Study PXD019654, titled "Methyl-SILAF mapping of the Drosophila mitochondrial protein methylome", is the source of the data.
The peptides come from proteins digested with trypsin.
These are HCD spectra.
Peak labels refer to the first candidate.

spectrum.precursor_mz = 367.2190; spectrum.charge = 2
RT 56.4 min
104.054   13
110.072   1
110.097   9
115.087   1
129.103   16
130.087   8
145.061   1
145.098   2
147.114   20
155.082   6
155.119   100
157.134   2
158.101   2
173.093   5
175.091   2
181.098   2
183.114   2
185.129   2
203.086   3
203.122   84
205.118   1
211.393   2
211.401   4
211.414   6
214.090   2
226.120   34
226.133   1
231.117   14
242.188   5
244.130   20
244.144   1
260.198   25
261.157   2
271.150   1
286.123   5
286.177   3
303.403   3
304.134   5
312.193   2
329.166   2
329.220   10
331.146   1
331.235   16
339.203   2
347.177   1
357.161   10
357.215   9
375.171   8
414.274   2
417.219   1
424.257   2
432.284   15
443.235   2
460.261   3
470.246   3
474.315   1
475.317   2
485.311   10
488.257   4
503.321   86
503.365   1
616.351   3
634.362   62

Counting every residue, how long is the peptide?
It has 7 residues.

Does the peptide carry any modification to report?
No modification to report.

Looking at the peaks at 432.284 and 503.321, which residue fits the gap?
Between the peaks lies a gap of 71.037, matching alanine (A), for which the residue mass is 71.037.

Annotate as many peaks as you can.
| m/z | ion |
|---|---|
| 147.114 | y1 |
| 260.198 | y2 |
| 331.235 | y3 |
| 432.284 | y4 |
| 503.321 | y5 |
| 634.362 | y6 |
| 231.117 | b2 |
| 129.103 | y1-H2O |
| 130.087 | y1-NH3 |
| 242.188 | y2-H2O |
| 414.274 | y4-H2O |
| 485.311 | y5-H2O |
| 616.351 | y6-H2O |
| 203.122 | a2 |
| 145.098 | internal-AT-CO |
| 155.082 | internal-AT-H2O |
| 157.134 | internal-AL-CO |
| 173.093 | internal-AT |
| 175.091 | internal-MA-CO |
| 185.129 | internal-AL |
| 203.086 | internal-MA |
| 226.120 | internal-ATA-H2O |
| 244.130 | internal-ATA |
| 286.123 | internal-MAT-H2O |
| 286.177 | internal-TAL |
| 304.134 | internal-MAT |
| 357.215 | internal-ATAL |
| 375.171 | internal-MATA |
| 104.054 | imm M |

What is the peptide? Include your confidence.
{"VMATALK": "99%"}

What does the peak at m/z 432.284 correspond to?
Assignment for m/z 432.284: y4, i.e. the last 4 residues (TALK), charge 1+.

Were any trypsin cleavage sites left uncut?
No site was missed.